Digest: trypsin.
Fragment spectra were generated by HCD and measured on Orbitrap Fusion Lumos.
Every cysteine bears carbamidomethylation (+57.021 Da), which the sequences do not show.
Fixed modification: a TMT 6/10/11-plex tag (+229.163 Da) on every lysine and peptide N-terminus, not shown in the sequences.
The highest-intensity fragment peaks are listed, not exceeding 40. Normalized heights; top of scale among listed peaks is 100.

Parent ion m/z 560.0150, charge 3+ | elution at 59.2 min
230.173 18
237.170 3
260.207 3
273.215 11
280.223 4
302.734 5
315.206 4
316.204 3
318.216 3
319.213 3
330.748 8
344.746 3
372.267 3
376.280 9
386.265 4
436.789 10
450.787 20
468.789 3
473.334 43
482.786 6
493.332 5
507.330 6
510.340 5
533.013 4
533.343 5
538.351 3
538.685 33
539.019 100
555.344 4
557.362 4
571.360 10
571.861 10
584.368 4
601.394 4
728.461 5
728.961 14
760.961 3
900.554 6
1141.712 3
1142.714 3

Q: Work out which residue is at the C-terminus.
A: It is lysine (K).

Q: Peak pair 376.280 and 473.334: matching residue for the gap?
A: The two peaks differ by 97.054; this matches proline (P), residue mass 97.053.

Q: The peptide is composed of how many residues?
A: 8 residues in total.

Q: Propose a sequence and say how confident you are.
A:
- KTM[Oxidation]EIQPK, probability 99%

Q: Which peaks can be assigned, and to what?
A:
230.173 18 tag ion
237.170 3 y2++
260.207 3 none
273.215 11 none
280.223 4 none
302.734 5 none
315.206 4 none
316.204 3 none
318.216 3 none
319.213 3 none
330.748 8 none
344.746 3 b2++
372.267 3 none
376.280 9 y1
386.265 4 none
436.789 10 none
450.787 20 none
468.789 3 none
473.334 43 y2
482.786 6 b4++
493.332 5 none
507.330 6 none
510.340 5 none
533.013 4 none
533.343 5 none
538.351 3 none
538.685 33 p-CH4SO+++
539.019 100 none
555.344 4 none
557.362 4 none
571.360 10 none
571.861 10 none
584.368 4 y3-NH3
601.394 4 y3
728.461 5 none
728.961 14 none
760.961 3 none
900.554 6 none
1141.712 3 b6-CH4SO
1142.714 3 b6-CH4SO isotope

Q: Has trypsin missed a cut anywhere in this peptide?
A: No cut occurred after K1, so the count is 1.